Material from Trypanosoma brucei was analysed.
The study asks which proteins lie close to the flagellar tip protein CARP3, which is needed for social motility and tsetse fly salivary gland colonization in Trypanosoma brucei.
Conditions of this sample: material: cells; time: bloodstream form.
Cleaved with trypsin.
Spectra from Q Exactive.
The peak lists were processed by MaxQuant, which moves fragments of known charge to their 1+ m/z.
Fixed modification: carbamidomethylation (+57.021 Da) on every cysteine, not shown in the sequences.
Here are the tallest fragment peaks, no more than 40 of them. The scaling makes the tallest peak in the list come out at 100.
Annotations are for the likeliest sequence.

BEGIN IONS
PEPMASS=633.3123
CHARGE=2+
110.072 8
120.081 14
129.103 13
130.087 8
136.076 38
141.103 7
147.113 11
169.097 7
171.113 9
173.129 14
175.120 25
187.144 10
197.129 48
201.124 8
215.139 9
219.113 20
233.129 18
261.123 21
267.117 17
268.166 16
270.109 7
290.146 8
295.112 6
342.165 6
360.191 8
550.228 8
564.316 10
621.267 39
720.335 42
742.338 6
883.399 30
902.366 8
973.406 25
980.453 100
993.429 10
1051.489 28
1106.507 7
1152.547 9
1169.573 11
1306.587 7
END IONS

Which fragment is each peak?
136.08 imm. Y, 141.10 internal-AP-CO, 169.10 internal-AP, 171.11 internal-VA, 175.12 y1, 187.14 a2, 197.13 b2-H2O, 215.14 b2, 233.13 internal-PY-CO, 261.12 internal-PY, 268.17 b3-H2O, 290.15 y2, 360.19 internal-PYV, 550.23 y4, 621.27 y5, 720.34 y6, 883.40 y7, 980.45 y8, 1051.49 y9, 1152.55 y10

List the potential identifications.
LTAPYVAMEDR
Probability: 99%